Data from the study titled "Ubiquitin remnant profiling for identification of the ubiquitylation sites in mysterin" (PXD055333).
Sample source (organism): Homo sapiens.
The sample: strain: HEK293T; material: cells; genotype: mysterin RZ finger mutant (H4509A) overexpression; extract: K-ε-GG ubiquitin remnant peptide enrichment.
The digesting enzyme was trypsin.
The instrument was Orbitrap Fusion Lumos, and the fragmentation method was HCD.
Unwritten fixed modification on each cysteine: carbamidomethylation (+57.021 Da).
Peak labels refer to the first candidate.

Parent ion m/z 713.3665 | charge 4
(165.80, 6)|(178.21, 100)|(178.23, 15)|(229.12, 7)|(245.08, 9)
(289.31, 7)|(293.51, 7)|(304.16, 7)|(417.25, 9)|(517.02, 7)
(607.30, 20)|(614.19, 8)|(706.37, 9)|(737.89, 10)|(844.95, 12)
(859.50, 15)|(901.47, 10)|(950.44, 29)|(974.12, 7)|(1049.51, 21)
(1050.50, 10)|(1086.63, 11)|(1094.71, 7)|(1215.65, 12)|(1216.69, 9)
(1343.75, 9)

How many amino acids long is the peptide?
23 residues long.

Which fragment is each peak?
304.16: y2; 417.25: y3; 859.50: y6; 1086.63: y8; 737.89: y11++; 844.95: y13++; 901.47: y14++; 607.30: b5; 706.37: b6; 950.44: b8; 1049.51: b9; 229.12: internal EV; 245.08: internal DE

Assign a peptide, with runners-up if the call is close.
HVQNQVDEVIDVMQENITK[GG]VIER - 0.99

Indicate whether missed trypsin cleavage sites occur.
There are none.

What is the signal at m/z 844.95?
It is y13++ at m/z 844.95: the last 13 residues (DVMQENITKVIER), charge 2+.

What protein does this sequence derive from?
Vesicle-associated membrane protein 4 (VAMP4, O75379), residues 55 to 77.

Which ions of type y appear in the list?
y2, y3, y6, y8, y11, y13 and y14.